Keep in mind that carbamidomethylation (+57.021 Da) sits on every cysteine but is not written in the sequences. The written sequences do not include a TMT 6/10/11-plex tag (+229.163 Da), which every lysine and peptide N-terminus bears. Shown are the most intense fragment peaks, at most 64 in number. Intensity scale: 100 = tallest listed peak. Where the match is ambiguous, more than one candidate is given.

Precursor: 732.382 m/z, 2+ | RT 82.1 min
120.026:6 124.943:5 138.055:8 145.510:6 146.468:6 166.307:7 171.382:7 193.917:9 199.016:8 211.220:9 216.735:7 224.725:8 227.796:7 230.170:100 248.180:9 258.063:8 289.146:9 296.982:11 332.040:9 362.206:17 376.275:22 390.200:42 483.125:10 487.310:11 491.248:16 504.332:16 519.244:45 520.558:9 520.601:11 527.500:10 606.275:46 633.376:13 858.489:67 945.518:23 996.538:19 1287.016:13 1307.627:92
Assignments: y1 (376.28); y2 (504.33); y3 (633.38); y5 (858.49); y6 (945.52); b1 (390.20); b2 (519.24); b3 (606.28); y2-NH3 (487.31); a1 (362.21); a2 (491.25); tag ion (230.17)
Top hit: CESPQEQK
Conf.: 0.99
Could also be: n/a
Formula: C55[13C]8H104N14[15N]2O21S
Calculated monoisotopic mass: 1462.7492 Da
Matched intensity: 58%
Backbone bonds with an ion: 6 of 7
Organism: Homo sapiens

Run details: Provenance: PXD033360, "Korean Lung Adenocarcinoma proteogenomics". Material from Homo sapiens was analysed. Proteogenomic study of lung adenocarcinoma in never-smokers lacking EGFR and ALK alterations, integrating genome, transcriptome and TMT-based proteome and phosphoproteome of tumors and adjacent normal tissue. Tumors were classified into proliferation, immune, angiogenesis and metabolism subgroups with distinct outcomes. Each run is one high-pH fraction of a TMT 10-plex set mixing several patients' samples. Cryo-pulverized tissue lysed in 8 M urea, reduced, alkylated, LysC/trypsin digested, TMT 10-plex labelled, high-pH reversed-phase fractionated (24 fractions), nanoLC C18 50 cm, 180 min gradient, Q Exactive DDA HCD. Sample conditions: material: lung tissue; clinical group: never-smoker lung adenocarcinoma without EGFR or ALK alteration; extract: tryptic peptides, high-pH reversed-phase fraction, global proteome; fraction: 16. Peptides were produced with trypsin as the protease. Instrument = Q Exactive; fragmentation = HCD.